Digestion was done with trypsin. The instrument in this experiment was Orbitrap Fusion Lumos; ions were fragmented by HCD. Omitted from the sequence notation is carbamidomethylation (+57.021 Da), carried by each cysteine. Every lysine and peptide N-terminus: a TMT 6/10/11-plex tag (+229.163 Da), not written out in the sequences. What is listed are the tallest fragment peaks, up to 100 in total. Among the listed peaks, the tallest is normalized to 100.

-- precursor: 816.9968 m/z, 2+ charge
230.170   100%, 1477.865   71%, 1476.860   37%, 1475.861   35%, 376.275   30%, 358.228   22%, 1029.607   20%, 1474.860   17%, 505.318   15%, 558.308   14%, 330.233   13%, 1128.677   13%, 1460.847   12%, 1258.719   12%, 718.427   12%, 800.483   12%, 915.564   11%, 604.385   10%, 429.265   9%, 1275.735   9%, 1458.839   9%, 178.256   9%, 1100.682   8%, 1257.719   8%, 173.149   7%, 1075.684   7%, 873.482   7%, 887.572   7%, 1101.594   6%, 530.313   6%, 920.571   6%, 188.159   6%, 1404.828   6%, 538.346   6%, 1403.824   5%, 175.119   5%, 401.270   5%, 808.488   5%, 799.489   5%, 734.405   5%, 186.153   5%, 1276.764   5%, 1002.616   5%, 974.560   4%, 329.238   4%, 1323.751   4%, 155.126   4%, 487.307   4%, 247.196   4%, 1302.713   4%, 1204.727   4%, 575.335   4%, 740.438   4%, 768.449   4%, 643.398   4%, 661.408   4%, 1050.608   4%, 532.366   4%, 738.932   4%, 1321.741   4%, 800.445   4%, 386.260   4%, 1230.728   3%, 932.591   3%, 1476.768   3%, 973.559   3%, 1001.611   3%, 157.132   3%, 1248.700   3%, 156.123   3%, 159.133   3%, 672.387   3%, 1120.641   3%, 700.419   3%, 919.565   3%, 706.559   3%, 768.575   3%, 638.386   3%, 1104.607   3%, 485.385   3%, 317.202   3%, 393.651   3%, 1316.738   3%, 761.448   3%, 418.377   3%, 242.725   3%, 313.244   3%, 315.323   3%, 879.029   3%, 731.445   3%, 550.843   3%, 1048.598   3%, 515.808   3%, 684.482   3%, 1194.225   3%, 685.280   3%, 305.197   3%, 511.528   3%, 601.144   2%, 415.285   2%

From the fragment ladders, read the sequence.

Precursor neutral mass is 1631.979 Da (m/z 816.9968, charge state 2+).

y ions read from the C-terminal end; the starting point is water plus a proton (19.018):
y1 376.275: +357.257 = K(+229.16)
y2 505.318: +129.043 = E
y3 604.385: +99.067 = V
y4 718.427: +114.042 = N
y5 1075.684: +357.257 = K(+229.16)
y6 1204.727: +129.043 = E
Delta (MH+ - last y): 428.26 = perhaps A + Q, after taking off the terminal +229.16 (order unknown)

Here is the b series, read from the N-terminus and starting from a proton (1.007):
b1 358.228: +357.221 = Q with the terminal +229.16
b2 429.265: +71.037 = A
b3 558.308: +129.043 = E
b4 915.564: +357.256 = K(+229.16)
b5 1029.607: +114.043 = N
b6 1128.677: +99.070 = V
b7 1257.719: +129.042 = E
From the final b ion to the full peptide (MH+, water subtracted): 357.26 = K(+229.16)

Answer: the peptide is QAEKNVEK, with calculated mass 1631.982 Da.

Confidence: 99%
Fragment annotation:
230.170  cleaved tag
330.233  a(1)
358.228  b(1)
376.275  y(1)
401.270  a(2)
429.265  b(2)
487.307  y(2)-H2O
505.318  y(2)
530.313  a(3)
538.346  y(5)^2
558.308  b(3)
604.385  y(3)
638.386  y(7)^2
672.387  internal-AEKN
700.419  y(4)-H2O
718.427  y(4)
808.488  p-NH3^2
887.572  a(4)
915.564  b(4)
1001.611  a(5)
1029.607  b(5)
1075.684  y(5)
1100.682  a(6)
1128.677  b(6)
1204.727  y(6)
1257.719  b(7)
1258.719  b(7)+i